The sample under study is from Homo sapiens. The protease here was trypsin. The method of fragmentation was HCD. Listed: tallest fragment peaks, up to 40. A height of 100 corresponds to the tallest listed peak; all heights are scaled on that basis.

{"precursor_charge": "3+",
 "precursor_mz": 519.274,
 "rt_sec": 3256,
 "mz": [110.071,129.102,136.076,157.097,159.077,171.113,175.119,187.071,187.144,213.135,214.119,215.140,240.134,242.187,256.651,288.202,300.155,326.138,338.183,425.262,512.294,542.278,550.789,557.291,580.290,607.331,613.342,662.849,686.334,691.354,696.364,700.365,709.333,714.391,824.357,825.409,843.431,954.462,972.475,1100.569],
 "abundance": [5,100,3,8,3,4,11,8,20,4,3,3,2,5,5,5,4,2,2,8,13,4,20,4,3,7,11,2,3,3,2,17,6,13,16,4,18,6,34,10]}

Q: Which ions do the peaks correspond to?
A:
175.12 → y(1) +R
288.20 → y(2) +L
425.26 → y(3) +H
213.14 → y(3)^2
512.29 → y(4) +S
256.65 → y(4)^2
613.34 → y(5) +T
714.39 → y(6) +T
843.43 → y(7) +E
972.48 → y(8) +E
1100.57 → y(9) +K
550.79 → y(9)^2
607.33 → y(10)^2 +I
700.37 → y(12)^2 +GE
157.10 → b(1) +(carb)-I
214.12 → b(2) +G
691.35 → b(12)^2
954.46 → y(8)-H2O
542.28 → y(9)-NH3^2
662.85 → y(11)-H2O^2
129.10 → a(1)
159.08 → int(GE-CO)
187.07 → int(GE)
242.19 → int(IK)
300.16 → int(GEI)
338.18 → int(SHL)
110.07 → immonium H

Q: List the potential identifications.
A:
  (carb)-IGEIKEETTSHLR: 90%

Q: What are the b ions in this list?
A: b1, b2 and b12.

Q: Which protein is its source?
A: Isoform LMW of Kininogen-1 (KNG1, P01042-2), residues 393 to 405 (other genes whose proteins hold it: 1).

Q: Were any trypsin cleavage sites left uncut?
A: 1 altogether: after K5.

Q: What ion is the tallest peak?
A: Ion a(1) is the peak at m/z 129.102: the first residue (I), charge 1+, minus CO.